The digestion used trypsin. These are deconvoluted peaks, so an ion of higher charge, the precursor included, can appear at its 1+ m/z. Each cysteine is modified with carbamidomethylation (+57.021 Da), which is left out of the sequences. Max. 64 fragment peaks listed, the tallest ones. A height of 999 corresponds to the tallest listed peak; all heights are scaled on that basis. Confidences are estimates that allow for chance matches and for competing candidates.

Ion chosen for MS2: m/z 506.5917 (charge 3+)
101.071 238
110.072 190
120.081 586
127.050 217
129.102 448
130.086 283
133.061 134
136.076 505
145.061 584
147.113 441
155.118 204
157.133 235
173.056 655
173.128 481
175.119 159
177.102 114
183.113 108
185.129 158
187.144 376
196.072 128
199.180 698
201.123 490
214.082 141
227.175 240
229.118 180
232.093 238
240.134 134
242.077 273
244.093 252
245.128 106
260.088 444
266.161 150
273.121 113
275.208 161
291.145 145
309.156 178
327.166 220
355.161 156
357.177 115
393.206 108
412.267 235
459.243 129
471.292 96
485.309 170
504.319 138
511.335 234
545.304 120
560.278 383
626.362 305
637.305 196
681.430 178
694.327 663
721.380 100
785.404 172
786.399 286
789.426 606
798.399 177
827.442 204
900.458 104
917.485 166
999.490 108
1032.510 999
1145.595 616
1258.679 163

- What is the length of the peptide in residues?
  The peptide has 13 residues.

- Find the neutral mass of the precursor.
  1516.753 Da, found by subtracting 1.00728 from the m/z and multiplying the difference by 3.

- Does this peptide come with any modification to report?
  No, none.

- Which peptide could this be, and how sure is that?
  DGSIIDQYDVHKK (confidence 0.99)

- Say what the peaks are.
  Q immonium at 101.071, H immonium at 110.072, y1-H2O at 129.102, y1-NH3 at 130.086, Y immonium at 136.076, a2 at 145.061, y1 at 147.113, b2 at 173.056, int SI-CO at 173.128, int SI-H2O at 183.113, int II-CO at 199.180, int SI at 201.123, int II at 227.175, int ID at 229.118, a3 at 232.093, b3-H2O at 242.077, int DQ at 244.093, b3 at 260.088, int HK at 266.161, y2 at 275.208, b4-H2O at 355.161, int IDQ at 357.177, y3 at 412.267, y7++ at 459.243, y4 at 511.335, y5 at 626.362, y6 at 789.426, y7-NH3 at 900.458, y7 at 917.485, y8 at 1032.510, y9 at 1145.595, y10 at 1258.679

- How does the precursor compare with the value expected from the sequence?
  The calculated value is m/z 506.5913, and the resulting error is +0.7 ppm.